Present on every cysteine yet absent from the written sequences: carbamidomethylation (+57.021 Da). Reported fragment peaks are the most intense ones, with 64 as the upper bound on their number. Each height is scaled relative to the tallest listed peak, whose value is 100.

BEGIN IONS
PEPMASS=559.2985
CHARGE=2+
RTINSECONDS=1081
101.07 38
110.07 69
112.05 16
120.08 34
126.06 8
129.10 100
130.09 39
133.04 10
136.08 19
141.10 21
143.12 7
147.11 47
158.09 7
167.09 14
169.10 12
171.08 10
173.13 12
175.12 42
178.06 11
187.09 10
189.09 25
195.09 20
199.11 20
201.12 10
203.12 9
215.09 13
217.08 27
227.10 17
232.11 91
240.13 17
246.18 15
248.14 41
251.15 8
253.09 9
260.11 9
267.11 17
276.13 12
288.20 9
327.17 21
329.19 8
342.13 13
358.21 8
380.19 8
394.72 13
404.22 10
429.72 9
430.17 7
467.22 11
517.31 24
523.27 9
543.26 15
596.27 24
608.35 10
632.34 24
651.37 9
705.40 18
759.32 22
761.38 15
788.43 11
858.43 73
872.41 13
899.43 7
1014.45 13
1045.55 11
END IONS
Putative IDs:
1. SELHEYLVK (confidence 0.99)
Theoretical neutral mass: 1116.5815 Da | Share of listed intensity explained: 37% | Bond coverage: 7 of 8 | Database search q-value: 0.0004 | Protein match: Uncharacterized protein (A1356_11930, A0A291IQF7) | Observed mass: 1116.582 Da
Fragment matches:
y1-H2O 129.10
immonium H 110.07
y1 147.11
y1-NH3 130.09
b2 217.08
a2 189.09
b5 596.27
b6 759.32
immonium Y 136.08
y2 246.18
internal LHEY 543.26
b7 872.41
y6^2+ 394.72
y6 788.43
b4 467.22
y5 651.37
internal ELH 380.19
internal HEY 430.17

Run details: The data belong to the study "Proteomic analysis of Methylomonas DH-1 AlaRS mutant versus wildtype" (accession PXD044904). This one is from Methylomonas sp. Conditions of this sample: strain: DH-1; material: cells; medium: nitrate mineral salts medium with 20% methane. For digestion, trypsin was used. These are HCD spectra acquired on Q Exactive Plus.